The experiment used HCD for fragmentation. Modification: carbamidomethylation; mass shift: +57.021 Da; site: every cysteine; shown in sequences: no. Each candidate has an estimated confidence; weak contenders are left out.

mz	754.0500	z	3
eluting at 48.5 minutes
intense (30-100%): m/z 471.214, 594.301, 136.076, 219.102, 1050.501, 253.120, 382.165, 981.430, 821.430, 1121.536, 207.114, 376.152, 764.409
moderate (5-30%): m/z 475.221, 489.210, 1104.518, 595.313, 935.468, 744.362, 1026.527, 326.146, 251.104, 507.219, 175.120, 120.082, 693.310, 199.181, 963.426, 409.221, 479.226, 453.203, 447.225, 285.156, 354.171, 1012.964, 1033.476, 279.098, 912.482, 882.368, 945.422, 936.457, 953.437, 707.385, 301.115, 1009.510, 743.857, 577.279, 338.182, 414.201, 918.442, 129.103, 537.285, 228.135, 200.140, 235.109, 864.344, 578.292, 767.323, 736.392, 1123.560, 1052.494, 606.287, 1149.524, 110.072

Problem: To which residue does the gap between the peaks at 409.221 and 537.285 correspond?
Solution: Here the gap is 128.064, a match for glutamine (Q) with its residue mass of 128.059.

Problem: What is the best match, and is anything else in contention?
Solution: LNGINTLGENIADNGGLGQAYR
Conf.: 0.99
Could also be: none

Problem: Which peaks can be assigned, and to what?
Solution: {"594.301": "y5", "136.076": "immonium Y", "1050.501": "y10", "821.430": "y8", "1121.536": "y11", "207.114": "AY-CO internal", "764.409": "y7", "1104.518": "y11-NH3", "935.468": "y9", "1026.527": "b10", "175.120": "y1", "409.221": "y3", "285.156": "b3", "1033.476": "y10-NH3", "912.482": "b9", "707.385": "y6", "301.115": "GEN internal", "577.279": "y5-NH3", "338.182": "y2", "414.201": "LGEN internal", "918.442": "y9-NH3", "537.285": "y4", "228.135": "b2", "200.140": "a2", "235.109": "AY internal"}

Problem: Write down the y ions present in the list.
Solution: y1, y2, y3, y4, y5, y6, y7, y8, y9, y10 and y11.

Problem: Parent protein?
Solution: Neprilysin (MME, P08473), residues 639 to 660.